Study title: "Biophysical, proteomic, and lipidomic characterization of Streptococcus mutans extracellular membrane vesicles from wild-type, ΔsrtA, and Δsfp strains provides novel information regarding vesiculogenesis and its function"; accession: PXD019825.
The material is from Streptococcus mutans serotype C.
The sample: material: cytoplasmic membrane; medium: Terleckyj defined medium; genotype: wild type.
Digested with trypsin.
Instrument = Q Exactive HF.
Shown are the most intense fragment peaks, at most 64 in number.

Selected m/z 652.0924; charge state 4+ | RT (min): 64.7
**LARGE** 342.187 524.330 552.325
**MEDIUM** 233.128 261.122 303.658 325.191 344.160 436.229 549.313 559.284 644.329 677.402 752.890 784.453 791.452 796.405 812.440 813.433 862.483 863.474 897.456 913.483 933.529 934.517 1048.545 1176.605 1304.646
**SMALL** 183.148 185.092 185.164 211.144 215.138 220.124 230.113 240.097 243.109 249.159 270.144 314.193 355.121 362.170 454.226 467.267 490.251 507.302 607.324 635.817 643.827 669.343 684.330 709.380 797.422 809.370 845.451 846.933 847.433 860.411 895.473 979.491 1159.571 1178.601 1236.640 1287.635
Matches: {"RNAPLPYTTSSLQQDAANKINFR": 0.99}
Monoisotopic mass: 2604.3408 Da | Precursor error: -0.1 ppm | Backbone bonds with an ion: 18 of 22 | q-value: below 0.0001 | Protein match: DNA topoisomerase 1 (topA, A0AAX1K4Q7) | Residues: 266-288 | Taxon: Streptococcus mutans | Measured neutral mass: 2604.340 Da | Residues whose order the peaks leave open: R1-A3, N21-R23
Interpreted peaks:
| m/z | ion |
|---|---|
| 552.33 | b_5 |
| 524.33 | a_5 |
| 342.19 | b_3 |
| 1048.55 | y_9 |
| 1176.61 | y_10 |
| 436.23 | y_3 |
| 812.44 | b_7 |
| 933.53 | y_8 |
| 549.31 | y_4 |
| 233.13 | int. PY-CO |
| 791.45 | y_6 |
| 862.48 | y_7 |
| 344.16 | int. PYT-H2O |
| 796.41 | y_14^2+ |
| 1304.65 | y_11 |
| 897.46 | y_16^2+ |
| 913.48 | b_8 |
| 752.89 | y_13^2+ |
| 261.12 | int. PY |
| 325.19 | b_6^2+ |
| 677.40 | y_5 |
| 644.33 | y_11-NH3^2+ |
| 847.43 | y_15^2+ isotope |
| 895.47 | b_8-H2O |
| 220.12 | b_4^2+ |
| 362.17 | int. PYT |
| 314.19 | a_3 |
| 643.83 | y_11-H2O^2+ |
| 709.38 | y_12^2+ |
| 1287.64 | y_11-NH3 |
| 211.14 | int. PL |
| 183.15 | int. PL-CO |
| 846.93 | y_15^2+ |
| 845.45 | y_7-NH3 |
| 467.27 | y_8^2+ |
| 1159.57 | y_10-NH3 |